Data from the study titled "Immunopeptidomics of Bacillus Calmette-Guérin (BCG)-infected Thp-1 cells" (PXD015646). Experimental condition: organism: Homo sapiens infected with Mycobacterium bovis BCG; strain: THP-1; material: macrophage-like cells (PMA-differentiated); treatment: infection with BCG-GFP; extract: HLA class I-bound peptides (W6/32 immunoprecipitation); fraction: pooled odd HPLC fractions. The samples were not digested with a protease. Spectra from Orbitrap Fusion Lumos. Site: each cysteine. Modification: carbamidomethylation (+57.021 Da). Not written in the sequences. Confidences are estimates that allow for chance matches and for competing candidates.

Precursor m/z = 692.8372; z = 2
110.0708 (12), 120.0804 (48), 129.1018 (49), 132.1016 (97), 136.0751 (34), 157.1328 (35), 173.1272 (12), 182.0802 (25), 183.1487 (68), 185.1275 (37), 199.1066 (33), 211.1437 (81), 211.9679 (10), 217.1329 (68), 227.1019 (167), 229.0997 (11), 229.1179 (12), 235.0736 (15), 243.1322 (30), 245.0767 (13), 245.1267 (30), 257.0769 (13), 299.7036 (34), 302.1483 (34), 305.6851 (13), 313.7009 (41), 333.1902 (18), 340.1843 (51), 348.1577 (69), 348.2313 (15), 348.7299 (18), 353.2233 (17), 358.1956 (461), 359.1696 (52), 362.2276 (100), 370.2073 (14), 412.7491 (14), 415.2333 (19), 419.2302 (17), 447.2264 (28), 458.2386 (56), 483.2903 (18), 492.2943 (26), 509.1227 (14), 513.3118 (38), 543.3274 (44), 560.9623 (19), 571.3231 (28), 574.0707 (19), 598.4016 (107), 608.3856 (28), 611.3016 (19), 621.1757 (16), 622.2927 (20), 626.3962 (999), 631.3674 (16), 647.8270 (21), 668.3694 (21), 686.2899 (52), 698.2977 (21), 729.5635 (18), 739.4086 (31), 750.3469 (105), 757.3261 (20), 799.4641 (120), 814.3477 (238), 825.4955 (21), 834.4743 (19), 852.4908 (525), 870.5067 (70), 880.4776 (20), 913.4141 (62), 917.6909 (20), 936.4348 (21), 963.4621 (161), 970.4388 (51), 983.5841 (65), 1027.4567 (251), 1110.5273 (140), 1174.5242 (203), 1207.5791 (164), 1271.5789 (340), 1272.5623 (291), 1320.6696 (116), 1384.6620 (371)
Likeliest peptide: LPFGGVGASGM(ox)GRY
Match probability: 0.99
Modifications: oxidation on M11
Molecular formula: C61H93N17O18S
Intensity explained: 38%
Backbone bonds with an ion: 9 of 13
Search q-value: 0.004
Order not shown by the fragments: S9-R13
Ion assignments:
Imm-F: 120.0804
Imm-Y: 136.0751
y1: 182.0802
a2: 183.1487
b2: 211.1437
int PFG: 302.1483
int PFGG: 359.1696
b4: 415.2333
int PFGGV: 458.2386
a6: 543.3274
b6: 571.3231
y6-CH4SO: 622.2927
y6: 686.2899
y8-CH4SO: 750.3469
y7: 757.3261
y8: 814.3477
y9: 913.4141
y11-CH4SO: 963.4621
y10: 970.4388
y11: 1027.4567
y12-CH4SO: 1110.5273
y12: 1174.5242
y13-CH4SO: 1207.5791
y13: 1271.5789
p: 1384.6620